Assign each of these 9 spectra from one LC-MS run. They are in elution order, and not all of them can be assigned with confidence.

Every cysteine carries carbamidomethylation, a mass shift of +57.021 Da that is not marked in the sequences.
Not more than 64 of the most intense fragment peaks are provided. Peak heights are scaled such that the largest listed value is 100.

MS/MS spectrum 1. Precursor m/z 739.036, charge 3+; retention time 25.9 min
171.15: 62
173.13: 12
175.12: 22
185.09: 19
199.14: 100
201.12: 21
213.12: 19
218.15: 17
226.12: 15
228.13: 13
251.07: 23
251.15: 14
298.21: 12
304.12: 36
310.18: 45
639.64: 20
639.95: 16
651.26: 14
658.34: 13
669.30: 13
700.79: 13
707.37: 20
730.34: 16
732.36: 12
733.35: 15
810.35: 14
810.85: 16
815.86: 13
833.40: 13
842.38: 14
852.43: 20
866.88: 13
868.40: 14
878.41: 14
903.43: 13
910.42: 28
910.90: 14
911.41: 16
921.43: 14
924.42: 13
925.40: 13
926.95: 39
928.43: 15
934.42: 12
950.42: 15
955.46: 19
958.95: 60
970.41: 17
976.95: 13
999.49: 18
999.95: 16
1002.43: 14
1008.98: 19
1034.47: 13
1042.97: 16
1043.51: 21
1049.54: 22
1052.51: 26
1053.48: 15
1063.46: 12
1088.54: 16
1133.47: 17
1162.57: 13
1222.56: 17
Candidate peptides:
  VVVPSISSHM(+15.99)CQEQVVEAAK isolated at M+1 (long shot, 25%)
Observed mass: 2214.086 Da (M+1 peak)
What each peak is:
171.15: 62 a2
173.13: 12 n/a
175.12: 22 n/a
185.09: 19 n/a
199.14: 100 b2
201.12: 21 y2-NH3
213.12: 19 n/a
218.15: 17 y2
226.12: 15 n/a
228.13: 13 n/a
251.07: 23 n/a
251.15: 14 n/a
298.21: 12 b3
304.12: 36 n/a
310.18: 45 n/a
639.64: 20 n/a
639.95: 16 n/a
651.26: 14 n/a
658.34: 13 n/a
669.30: 13 n/a
700.79: 13 n/a
707.37: 20 n/a
730.34: 16 n/a
732.36: 12 n/a
733.35: 15 n/a
810.35: 14 y14^2
810.85: 16 y14^2 M+1
815.86: 13 n/a
833.40: 13 n/a
842.38: 14 n/a
852.43: 20 n/a
866.88: 13 n/a
868.40: 14 n/a
878.41: 14 n/a
903.43: 13 n/a
910.42: 28 y16^2
910.90: 14 n/a
911.41: 16 n/a
921.43: 14 n/a
924.42: 13 n/a
925.40: 13 n/a
926.95: 39 n/a
928.43: 15 n/a
934.42: 12 n/a
950.42: 15 y17-NH3^2
955.46: 19 n/a
958.95: 60 y17^2
970.41: 17 n/a
976.95: 13 n/a
999.49: 18 y18-H2O^2
999.95: 16 y18-NH3^2
1002.43: 14 n/a
1008.98: 19 n/a
1034.47: 13 n/a
1042.97: 16 n/a
1043.51: 21 n/a
1049.54: 22 n/a
1052.51: 26 n/a
1053.48: 15 n/a
1063.46: 12 n/a
1088.54: 16 n/a
1133.47: 17 n/a
1162.57: 13 n/a
1222.56: 17 n/a

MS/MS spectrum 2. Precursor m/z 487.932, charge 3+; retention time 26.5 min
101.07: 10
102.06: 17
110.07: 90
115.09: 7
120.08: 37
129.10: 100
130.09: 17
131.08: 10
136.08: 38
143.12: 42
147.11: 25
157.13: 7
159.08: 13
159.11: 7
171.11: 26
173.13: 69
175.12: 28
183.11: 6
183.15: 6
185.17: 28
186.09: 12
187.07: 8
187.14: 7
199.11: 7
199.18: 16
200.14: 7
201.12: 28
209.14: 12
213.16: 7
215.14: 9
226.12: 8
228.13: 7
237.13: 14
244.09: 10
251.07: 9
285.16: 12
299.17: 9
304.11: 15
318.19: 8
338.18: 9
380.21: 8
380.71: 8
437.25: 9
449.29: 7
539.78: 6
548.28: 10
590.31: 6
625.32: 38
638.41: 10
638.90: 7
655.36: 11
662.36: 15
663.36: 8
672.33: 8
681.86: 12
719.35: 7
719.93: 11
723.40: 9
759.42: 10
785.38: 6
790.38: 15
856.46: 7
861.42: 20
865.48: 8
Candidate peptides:
  SLVANLAAANHYSK isolated at M+3 (very likely, 90%)
Formula: C64H103N19O20 | Matched intensity: 43% | Cleavages seen: 6 of 13 | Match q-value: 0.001 | Observed mass: 1460.774 Da (M+3 peak)
What each peak is:
101.07: 10 n/a
102.06: 17 n/a
110.07: 90 immonium H
115.09: 7 n/a
120.08: 37 n/a
129.10: 100 y1-H2O
130.09: 17 y1-NH3
131.08: 10 n/a
136.08: 38 immonium Y
143.12: 42 n/a
147.11: 25 y1
157.13: 7 n/a
159.08: 13 n/a
159.11: 7 n/a
171.11: 26 n/a
173.13: 69 a2
175.12: 28 n/a
183.11: 6 b2-H2O
183.15: 6 n/a
185.17: 28 n/a
186.09: 12 n/a
187.07: 8 n/a
187.14: 7 n/a
199.11: 7 y3^2
199.18: 16 n/a
200.14: 7 n/a
201.12: 28 b2
209.14: 12 n/a
213.16: 7 n/a
215.14: 9 n/a
226.12: 8 n/a
228.13: 7 n/a
237.13: 14 n/a
244.09: 10 n/a
251.07: 9 n/a
285.16: 12 int(VAN)
299.17: 9 int(ANL)
304.11: 15 n/a
318.19: 8 n/a
338.18: 9 n/a
380.21: 8 n/a
380.71: 8 n/a
437.25: 9 n/a
449.29: 7 n/a
539.78: 6 n/a
548.28: 10 n/a
590.31: 6 n/a
625.32: 38 n/a
638.41: 10 n/a
638.90: 7 n/a
655.36: 11 n/a
662.36: 15 n/a
663.36: 8 n/a
672.33: 8 n/a
681.86: 12 n/a
719.35: 7 y6
719.93: 11 n/a
723.40: 9 b8-NH3
759.42: 10 n/a
785.38: 6 n/a
790.38: 15 y7
856.46: 7 n/a
861.42: 20 y8
865.48: 8 n/a

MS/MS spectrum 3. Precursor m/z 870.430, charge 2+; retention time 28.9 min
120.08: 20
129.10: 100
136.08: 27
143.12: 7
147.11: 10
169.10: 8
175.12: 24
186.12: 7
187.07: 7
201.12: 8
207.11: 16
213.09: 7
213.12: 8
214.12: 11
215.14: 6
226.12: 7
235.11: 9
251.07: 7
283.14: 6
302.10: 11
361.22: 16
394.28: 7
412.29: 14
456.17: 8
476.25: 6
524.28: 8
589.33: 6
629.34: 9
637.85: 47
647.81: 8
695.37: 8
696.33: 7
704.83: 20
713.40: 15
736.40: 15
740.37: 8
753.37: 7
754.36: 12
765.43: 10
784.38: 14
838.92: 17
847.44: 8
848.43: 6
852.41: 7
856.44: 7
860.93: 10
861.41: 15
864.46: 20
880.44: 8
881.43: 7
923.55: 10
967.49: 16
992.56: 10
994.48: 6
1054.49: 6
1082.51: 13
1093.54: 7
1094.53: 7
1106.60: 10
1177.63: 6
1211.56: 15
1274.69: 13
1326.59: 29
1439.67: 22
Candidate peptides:
  GLKLDEDSDAAVFTTR isolated at M+2 (very likely, 90%)
Formula: C74H120N20O28 | Matched intensity: 28% | Cleavages seen: 9 of 15 | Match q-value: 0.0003 | Observed mass: 1738.845 Da (M+2 peak)
What each peak is:
120.08: 20 immonium F
129.10: 100 n/a
136.08: 27 n/a
143.12: 7 a2
147.11: 10 n/a
169.10: 8 n/a
175.12: 24 y1
186.12: 7 n/a
187.07: 7 n/a
201.12: 8 n/a
207.11: 16 n/a
213.09: 7 n/a
213.12: 8 n/a
214.12: 11 n/a
215.14: 6 n/a
226.12: 7 n/a
235.11: 9 n/a
251.07: 7 n/a
283.14: 6 n/a
302.10: 11 n/a
361.22: 16 n/a
394.28: 7 b4-H2O
412.29: 14 b4
456.17: 8 n/a
476.25: 6 n/a
524.28: 8 y4
589.33: 6 n/a
629.34: 9 n/a
637.85: 47 n/a
647.81: 8 n/a
695.37: 8 n/a
696.33: 7 n/a
704.83: 20 n/a
713.40: 15 n/a
736.40: 15 n/a
740.37: 8 n/a
753.37: 7 b7-H2O
754.36: 12 b7-NH3
765.43: 10 y7
784.38: 14 y14^2
838.92: 17 n/a
847.44: 8 n/a
848.43: 6 n/a
852.41: 7 n/a
856.44: 7 n/a
860.93: 10 prec-NH3^2
861.41: 15 n/a
864.46: 20 n/a
880.44: 8 n/a
881.43: 7 n/a
923.55: 10 n/a
967.49: 16 y9
992.56: 10 n/a
994.48: 6 n/a
1054.49: 6 n/a
1082.51: 13 y10
1093.54: 7 n/a
1094.53: 7 n/a
1106.60: 10 n/a
1177.63: 6 n/a
1211.56: 15 y11
1274.69: 13 n/a
1326.59: 29 y12
1439.67: 22 y13

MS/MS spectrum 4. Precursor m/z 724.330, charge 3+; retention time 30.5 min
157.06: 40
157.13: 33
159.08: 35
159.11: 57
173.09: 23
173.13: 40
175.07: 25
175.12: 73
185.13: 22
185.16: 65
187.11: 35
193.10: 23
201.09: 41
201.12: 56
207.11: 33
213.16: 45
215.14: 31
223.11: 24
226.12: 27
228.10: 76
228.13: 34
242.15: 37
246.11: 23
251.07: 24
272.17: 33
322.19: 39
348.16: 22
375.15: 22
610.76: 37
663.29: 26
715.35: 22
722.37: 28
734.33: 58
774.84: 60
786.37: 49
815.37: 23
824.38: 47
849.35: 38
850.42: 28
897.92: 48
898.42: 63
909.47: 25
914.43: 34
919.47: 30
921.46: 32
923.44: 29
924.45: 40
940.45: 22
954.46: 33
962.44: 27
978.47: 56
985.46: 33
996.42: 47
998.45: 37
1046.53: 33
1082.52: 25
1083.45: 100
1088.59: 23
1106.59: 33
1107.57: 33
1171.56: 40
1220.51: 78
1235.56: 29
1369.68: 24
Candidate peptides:
  SSAEFVSLQHSFDAACQER isolated at M+2 (near certain, 99%)
Formula: C91H137N27O33S | Matched intensity: 38% | Cleavages seen: 12 of 18 | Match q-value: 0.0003 | Observed mass: 2169.968 Da (M+2 peak)
What each peak is:
157.06: 40 b2-H2O
157.13: 33 n/a
159.08: 35 n/a
159.11: 57 n/a
173.09: 23 n/a
173.13: 40 n/a
175.07: 25 b2
175.12: 73 y1
185.13: 22 n/a
185.16: 65 n/a
187.11: 35 n/a
193.10: 23 n/a
201.09: 41 n/a
201.12: 56 n/a
207.11: 33 n/a
213.16: 45 n/a
215.14: 31 n/a
223.11: 24 n/a
226.12: 27 n/a
228.10: 76 b3-H2O
228.13: 34 n/a
242.15: 37 n/a
246.11: 23 b3
251.07: 24 n/a
272.17: 33 n/a
322.19: 39 n/a
348.16: 22 int(AEF)
375.15: 22 b4
610.76: 37 y10^2
663.29: 26 y5
715.35: 22 n/a
722.37: 28 n/a
734.33: 58 y6
774.84: 60 y13^2
786.37: 49 n/a
815.37: 23 y14-H2O^2
824.38: 47 y14^2
849.35: 38 y7
850.42: 28 n/a
897.92: 48 y15^2
898.42: 63 y15^2 M+1
909.47: 25 n/a
914.43: 34 n/a
919.47: 30 n/a
921.46: 32 n/a
923.44: 29 n/a
924.45: 40 n/a
940.45: 22 n/a
954.46: 33 n/a
962.44: 27 y16^2
978.47: 56 n/a
985.46: 33 n/a
996.42: 47 y8
998.45: 37 n/a
1046.53: 33 n/a
1082.52: 25 n/a
1083.45: 100 y9
1088.59: 23 n/a
1106.59: 33 n/a
1107.57: 33 n/a
1171.56: 40 n/a
1220.51: 78 y10
1235.56: 29 n/a
1369.68: 24 n/a

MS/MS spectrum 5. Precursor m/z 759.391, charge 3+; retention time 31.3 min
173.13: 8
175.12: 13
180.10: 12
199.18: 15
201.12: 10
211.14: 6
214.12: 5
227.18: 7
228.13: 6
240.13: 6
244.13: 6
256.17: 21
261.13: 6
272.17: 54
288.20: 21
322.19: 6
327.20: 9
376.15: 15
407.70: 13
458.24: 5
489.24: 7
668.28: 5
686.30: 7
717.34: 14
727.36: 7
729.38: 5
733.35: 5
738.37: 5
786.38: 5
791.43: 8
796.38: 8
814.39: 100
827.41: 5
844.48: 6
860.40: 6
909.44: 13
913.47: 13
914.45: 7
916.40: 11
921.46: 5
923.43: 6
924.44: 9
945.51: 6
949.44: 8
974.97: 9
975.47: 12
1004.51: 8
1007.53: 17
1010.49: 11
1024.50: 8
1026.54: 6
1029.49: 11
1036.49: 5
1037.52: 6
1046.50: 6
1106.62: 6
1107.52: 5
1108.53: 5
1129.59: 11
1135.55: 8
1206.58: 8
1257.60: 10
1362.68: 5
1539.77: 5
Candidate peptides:
  AALAMFQGSEDKIVPPEQSEK isolated at M+1 (very likely, 90%)
Formula: C99H159N25O34S | Matched intensity: 37% | Cleavages seen: 7 of 20 | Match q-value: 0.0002 | Observed mass: 2275.151 Da (M+1 peak)
What each peak is:
173.13: 8 n/a
175.12: 13 n/a
180.10: 12 n/a
199.18: 15 n/a
201.12: 10 n/a
211.14: 6 n/a
214.12: 5 n/a
227.18: 7 n/a
228.13: 6 n/a
240.13: 6 n/a
244.13: 6 n/a
256.17: 21 b3
261.13: 6 n/a
272.17: 54 n/a
288.20: 21 n/a
322.19: 6 n/a
327.20: 9 b4
376.15: 15 n/a
407.70: 13 y7^2
458.24: 5 b5
489.24: 7 n/a
668.28: 5 n/a
686.30: 7 n/a
717.34: 14 y6
727.36: 7 n/a
729.38: 5 n/a
733.35: 5 n/a
738.37: 5 n/a
786.38: 5 n/a
791.43: 8 n/a
796.38: 8 y7-H2O
814.39: 100 y7
827.41: 5 y15-NH3^2
844.48: 6 n/a
860.40: 6 b9-NH3
909.44: 13 y16^2
913.47: 13 y8
914.45: 7 n/a
916.40: 11 n/a
921.46: 5 n/a
923.43: 6 n/a
924.44: 9 n/a
945.51: 6 n/a
949.44: 8 n/a
974.97: 9 y17^2
975.47: 12 y17^2 M+1
1004.51: 8 n/a
1007.53: 17 n/a
1010.49: 11 y18^2
1024.50: 8 n/a
1026.54: 6 y9
1029.49: 11 n/a
1036.49: 5 n/a
1037.52: 6 n/a
1046.50: 6 n/a
1106.62: 6 n/a
1107.52: 5 n/a
1108.53: 5 n/a
1129.59: 11 n/a
1135.55: 8 n/a
1206.58: 8 n/a
1257.60: 10 n/a
1362.68: 5 b13
1539.77: 5 n/a

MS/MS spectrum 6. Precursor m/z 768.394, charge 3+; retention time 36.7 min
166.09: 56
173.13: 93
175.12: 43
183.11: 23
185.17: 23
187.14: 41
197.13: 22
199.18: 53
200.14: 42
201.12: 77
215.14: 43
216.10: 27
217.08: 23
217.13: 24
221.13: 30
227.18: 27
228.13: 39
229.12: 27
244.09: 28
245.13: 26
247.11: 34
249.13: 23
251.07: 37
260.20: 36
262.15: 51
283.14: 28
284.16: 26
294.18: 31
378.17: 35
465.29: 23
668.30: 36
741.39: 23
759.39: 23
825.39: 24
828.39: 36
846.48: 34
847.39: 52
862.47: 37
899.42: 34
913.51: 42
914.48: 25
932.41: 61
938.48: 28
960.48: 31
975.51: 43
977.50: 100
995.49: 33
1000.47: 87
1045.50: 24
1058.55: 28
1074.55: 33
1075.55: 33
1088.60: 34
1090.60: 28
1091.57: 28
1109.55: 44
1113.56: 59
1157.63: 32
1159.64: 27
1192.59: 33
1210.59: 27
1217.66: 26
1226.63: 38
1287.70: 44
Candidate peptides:
  SLTFSPDSQLLITASDDNHIK isolated at M+1 (very likely, 90%)
Formula: C100H160N26O36 | Matched intensity: 21% | Cleavages seen: 7 of 20 | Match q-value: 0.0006 | Observed mass: 2302.160 Da (M+1 peak)
What each peak is:
166.09: 56 n/a
173.13: 93 a2
175.12: 43 n/a
183.11: 23 b2-H2O
185.17: 23 n/a
187.14: 41 n/a
197.13: 22 n/a
199.18: 53 n/a
200.14: 42 n/a
201.12: 77 b2
215.14: 43 n/a
216.10: 27 n/a
217.08: 23 n/a
217.13: 24 n/a
221.13: 30 n/a
227.18: 27 n/a
228.13: 39 n/a
229.12: 27 n/a
244.09: 28 n/a
245.13: 26 n/a
247.11: 34 n/a
249.13: 23 n/a
251.07: 37 n/a
260.20: 36 y2
262.15: 51 n/a
283.14: 28 n/a
284.16: 26 b3-H2O
294.18: 31 n/a
378.17: 35 n/a
465.29: 23 n/a
668.30: 36 n/a
741.39: 23 n/a
759.39: 23 n/a
825.39: 24 n/a
828.39: 36 y7
846.48: 34 n/a
847.39: 52 n/a
862.47: 37 n/a
899.42: 34 y8
913.51: 42 n/a
914.48: 25 n/a
932.41: 61 n/a
938.48: 28 n/a
960.48: 31 n/a
975.51: 43 n/a
977.50: 100 n/a
995.49: 33 n/a
1000.47: 87 y9
1045.50: 24 n/a
1058.55: 28 n/a
1074.55: 33 n/a
1075.55: 33 n/a
1088.60: 34 n/a
1090.60: 28 n/a
1091.57: 28 n/a
1109.55: 44 n/a
1113.56: 59 y10
1157.63: 32 n/a
1159.64: 27 n/a
1192.59: 33 n/a
1210.59: 27 n/a
1217.66: 26 n/a
1226.63: 38 y11
1287.70: 44 n/a

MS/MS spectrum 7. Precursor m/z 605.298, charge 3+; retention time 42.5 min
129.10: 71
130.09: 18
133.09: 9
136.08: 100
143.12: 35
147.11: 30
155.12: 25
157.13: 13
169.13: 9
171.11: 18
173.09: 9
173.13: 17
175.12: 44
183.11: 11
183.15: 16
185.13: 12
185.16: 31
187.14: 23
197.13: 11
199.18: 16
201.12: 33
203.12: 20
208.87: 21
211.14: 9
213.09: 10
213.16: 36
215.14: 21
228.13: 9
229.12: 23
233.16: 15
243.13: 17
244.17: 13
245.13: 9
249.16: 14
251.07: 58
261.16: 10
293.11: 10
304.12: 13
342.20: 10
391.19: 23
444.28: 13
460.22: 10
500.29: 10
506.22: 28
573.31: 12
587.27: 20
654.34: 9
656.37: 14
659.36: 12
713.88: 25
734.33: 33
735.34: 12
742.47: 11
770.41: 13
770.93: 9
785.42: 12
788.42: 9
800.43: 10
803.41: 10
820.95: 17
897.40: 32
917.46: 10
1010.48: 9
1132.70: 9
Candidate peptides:
  VLMPGTGFLYEVDTDR isolated at M+1 (near certain, 99%)
Formula: C81H125N19O26S | Matched intensity: 32% | Cleavages seen: 8 of 15 | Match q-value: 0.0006 | Observed mass: 1812.872 Da (M+1 peak)
What each peak is:
129.10: 71 n/a
130.09: 18 n/a
133.09: 9 n/a
136.08: 100 immonium Y
143.12: 35 n/a
147.11: 30 n/a
155.12: 25 n/a
157.13: 13 n/a
169.13: 9 n/a
171.11: 18 n/a
173.09: 9 n/a
173.13: 17 n/a
175.12: 44 y1
183.11: 11 n/a
183.15: 16 n/a
185.13: 12 n/a
185.16: 31 a2
187.14: 23 n/a
197.13: 11 n/a
199.18: 16 n/a
201.12: 33 n/a
203.12: 20 n/a
208.87: 21 n/a
211.14: 9 n/a
213.09: 10 n/a
213.16: 36 b2
215.14: 21 n/a
228.13: 9 n/a
229.12: 23 n/a
233.16: 15 n/a
243.13: 17 n/a
244.17: 13 n/a
245.13: 9 n/a
249.16: 14 n/a
251.07: 58 n/a
261.16: 10 n/a
293.11: 10 n/a
304.12: 13 n/a
342.20: 10 n/a
391.19: 23 y3
444.28: 13 n/a
460.22: 10 int(PGTGF)
500.29: 10 n/a
506.22: 28 y4
573.31: 12 int(PGTGFL)
587.27: 20 y5-H2O
654.34: 9 n/a
656.37: 14 n/a
659.36: 12 n/a
713.88: 25 n/a
734.33: 33 y6
735.34: 12 y13^2
742.47: 11 n/a
770.41: 13 n/a
770.93: 9 n/a
785.42: 12 n/a
788.42: 9 n/a
800.43: 10 n/a
803.41: 10 b8
820.95: 17 n/a
897.40: 32 y7
917.46: 10 n/a
1010.48: 9 y8
1132.70: 9 n/a

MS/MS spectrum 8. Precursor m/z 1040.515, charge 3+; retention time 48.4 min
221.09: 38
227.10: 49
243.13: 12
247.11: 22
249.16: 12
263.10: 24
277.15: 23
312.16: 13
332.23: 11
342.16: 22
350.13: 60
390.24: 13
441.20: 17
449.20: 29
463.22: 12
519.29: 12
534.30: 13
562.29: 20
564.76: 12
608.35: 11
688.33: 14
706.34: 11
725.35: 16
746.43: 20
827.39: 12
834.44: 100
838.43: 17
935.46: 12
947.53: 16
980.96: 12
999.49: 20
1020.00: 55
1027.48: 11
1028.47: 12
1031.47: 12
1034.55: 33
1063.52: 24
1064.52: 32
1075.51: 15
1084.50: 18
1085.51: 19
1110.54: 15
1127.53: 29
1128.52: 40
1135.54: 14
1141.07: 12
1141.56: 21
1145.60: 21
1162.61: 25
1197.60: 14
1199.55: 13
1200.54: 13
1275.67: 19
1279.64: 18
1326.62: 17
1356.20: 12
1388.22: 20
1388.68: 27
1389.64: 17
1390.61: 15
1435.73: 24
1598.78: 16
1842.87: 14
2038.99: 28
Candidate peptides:
  GYEVLYLIEPVDEYCIQSLPEFEGKK isolated at M+1 (near certain, 99%)
Formula: C144H216N30O45S | Matched intensity: 56% | Cleavages seen: 16 of 25 | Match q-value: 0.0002 | Observed mass: 3118.523 Da (M+1 peak)
What each peak is:
221.09: 38 b2
227.10: 49 int(EP)
243.13: 12 int(IE)
247.11: 22 n/a
249.16: 12 int(LY-CO)
263.10: 24 n/a
277.15: 23 int(LY)
312.16: 13 int(PVD)
332.23: 11 y3
342.16: 22 n/a
350.13: 60 b3
390.24: 13 int(LYL)
441.20: 17 int(EPVD)
449.20: 29 b4
463.22: 12 n/a
519.29: 12 n/a
534.30: 13 n/a
562.29: 20 b5
564.76: 12 n/a
608.35: 11 n/a
688.33: 14 int(PEFEGK)
706.34: 11 n/a
725.35: 16 b6
746.43: 20 n/a
827.39: 12 n/a
834.44: 100 y7
838.43: 17 b7
935.46: 12 n/a
947.53: 16 y8
980.96: 12 n/a
999.49: 20 n/a
1020.00: 55 y17^2
1027.48: 11 n/a
1028.47: 12 n/a
1031.47: 12 n/a
1034.55: 33 y9
1063.52: 24 n/a
1064.52: 32 n/a
1075.51: 15 y18-H2O^2
1084.50: 18 y18^2
1085.51: 19 n/a
1110.54: 15 n/a
1127.53: 29 n/a
1128.52: 40 n/a
1135.54: 14 n/a
1141.07: 12 y19^2
1141.56: 21 y19^2 M+1
1145.60: 21 y10-NH3
1162.61: 25 y10
1197.60: 14 y20^2
1199.55: 13 n/a
1200.54: 13 n/a
1275.67: 19 n/a
1279.64: 18 n/a
1326.62: 17 n/a
1356.20: 12 n/a
1388.22: 20 n/a
1388.68: 27 n/a
1389.64: 17 n/a
1390.61: 15 n/a
1435.73: 24 y12
1598.78: 16 y13
1842.87: 14 y15
2038.99: 28 y17

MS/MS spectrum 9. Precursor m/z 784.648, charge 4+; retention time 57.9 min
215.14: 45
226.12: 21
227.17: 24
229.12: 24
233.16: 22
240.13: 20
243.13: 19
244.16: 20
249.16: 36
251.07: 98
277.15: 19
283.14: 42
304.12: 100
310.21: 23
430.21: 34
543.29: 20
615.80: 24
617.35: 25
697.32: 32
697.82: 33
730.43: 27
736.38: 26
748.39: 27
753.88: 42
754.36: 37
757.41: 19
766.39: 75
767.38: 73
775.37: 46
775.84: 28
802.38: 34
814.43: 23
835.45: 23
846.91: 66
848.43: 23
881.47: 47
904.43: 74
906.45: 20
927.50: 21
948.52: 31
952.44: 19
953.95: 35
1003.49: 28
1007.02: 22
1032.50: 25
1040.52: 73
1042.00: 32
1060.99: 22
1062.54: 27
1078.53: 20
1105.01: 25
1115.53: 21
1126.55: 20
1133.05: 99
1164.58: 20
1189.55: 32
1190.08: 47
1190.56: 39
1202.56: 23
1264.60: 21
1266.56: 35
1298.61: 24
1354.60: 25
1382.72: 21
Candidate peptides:
  ITIPNAFIGSDVVDWLYSHVEGFQDRR isolated at M+1 (likely, 80%)
  ITIPN(+0.98)AFIGSDVVDWLYSHVEGFQDRR (long shot, 5%)
The extra dalton could be deamidation or an isotope peak.
Observed mass: 3134.563 Da (M+1 peak)
What each peak is for the leading candidate:
215.14: 45 b2
226.12: 21 n/a
227.17: 24 n/a
229.12: 24 n/a
233.16: 22 n/a
240.13: 20 n/a
243.13: 19 n/a
244.16: 20 n/a
249.16: 36 n/a
251.07: 98 n/a
277.15: 19 n/a
283.14: 42 int(PNA)
304.12: 100 n/a
310.21: 23 b3-H2O
430.21: 34 int(PNAF)
543.29: 20 n/a
615.80: 24 y10^2
617.35: 25 n/a
697.32: 32 y11^2
697.82: 33 y11^2 M+1
730.43: 27 n/a
736.38: 26 n/a
748.39: 27 n/a
753.88: 42 y12^2
754.36: 37 n/a
757.41: 19 n/a
766.39: 75 n/a
767.38: 73 n/a
775.37: 46 n/a
775.84: 28 n/a
802.38: 34 n/a
814.43: 23 n/a
835.45: 23 n/a
846.91: 66 y13^2
848.43: 23 n/a
881.47: 47 n/a
904.43: 74 y14^2
906.45: 20 n/a
927.50: 21 n/a
948.52: 31 n/a
952.44: 19 n/a
953.95: 35 y15^2
1003.49: 28 y16^2
1007.02: 22 n/a
1032.50: 25 n/a
1040.52: 73 n/a
1042.00: 32 n/a
1060.99: 22 y17^2
1062.54: 27 n/a
1078.53: 20 n/a
1105.01: 25 n/a
1115.53: 21 n/a
1126.55: 20 y9-NH3
1133.05: 99 y19^2
1164.58: 20 n/a
1189.55: 32 y20^2
1190.08: 47 n/a
1190.56: 39 n/a
1202.56: 23 n/a
1264.60: 21 n/a
1266.56: 35 n/a
1298.61: 24 y22^2
1354.60: 25 n/a
1382.72: 21 n/a

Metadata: Sample source (organism): Pocillopora acuta. The study asks which coral proteins change at the onset of metamorphosis, from swimming planula to the metamorphosis-committed settler (stage 4). Pools of larvae from distinct brooding Pocillopora acuta parent colonies were sampled at both stages to consider maternal carry-over effects. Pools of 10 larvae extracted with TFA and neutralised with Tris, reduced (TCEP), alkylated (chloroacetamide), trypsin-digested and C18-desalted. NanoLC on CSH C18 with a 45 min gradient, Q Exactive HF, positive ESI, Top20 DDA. Conditions of this sample: material: whole larvae (pool of 10); time: planula larva. Proteolysis: trypsin. Fragment spectra were generated by HCD and measured on Q Exactive HF.